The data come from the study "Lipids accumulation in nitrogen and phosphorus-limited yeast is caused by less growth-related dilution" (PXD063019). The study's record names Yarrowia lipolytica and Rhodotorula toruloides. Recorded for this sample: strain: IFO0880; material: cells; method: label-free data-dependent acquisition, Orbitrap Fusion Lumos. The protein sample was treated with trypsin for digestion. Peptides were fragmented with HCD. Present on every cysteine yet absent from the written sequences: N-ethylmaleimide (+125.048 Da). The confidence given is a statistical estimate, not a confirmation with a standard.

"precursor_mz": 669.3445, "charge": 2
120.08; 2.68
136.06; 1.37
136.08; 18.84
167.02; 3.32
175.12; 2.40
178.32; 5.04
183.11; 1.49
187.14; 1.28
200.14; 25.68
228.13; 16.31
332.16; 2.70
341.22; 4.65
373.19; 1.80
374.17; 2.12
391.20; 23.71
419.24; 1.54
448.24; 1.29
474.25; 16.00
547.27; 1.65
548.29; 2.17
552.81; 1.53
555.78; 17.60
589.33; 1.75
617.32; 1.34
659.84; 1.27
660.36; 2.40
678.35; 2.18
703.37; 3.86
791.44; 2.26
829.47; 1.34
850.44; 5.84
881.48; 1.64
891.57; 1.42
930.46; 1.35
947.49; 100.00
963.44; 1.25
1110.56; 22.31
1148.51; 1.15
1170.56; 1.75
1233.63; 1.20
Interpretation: NLYPFNETIAR
Chance of being right: 0.99
Mods: none
Precursor mass error: -2.3 ppm
Bonds covered: 6 of 10
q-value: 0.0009
Residues whose order the peaks leave open: N1-L2, E7-A10
Fragment matches: 175.12 [y1] | 589.33 [y5] | 703.37 [y6] | 850.44 [y7] | 947.49 [y8] | 474.25 [y8^2] | 1110.56 [y9] | 555.78 [y9^2] | 228.13 [b2] | 391.20 [b3] | 930.46 [y8-NH3] | 547.27 [y9-NH3^2] | 373.19 [b3-H2O] | 374.17 [b3-NH3] | 200.14 [a2] | 120.08 [immonium F] | 136.08 [immonium Y]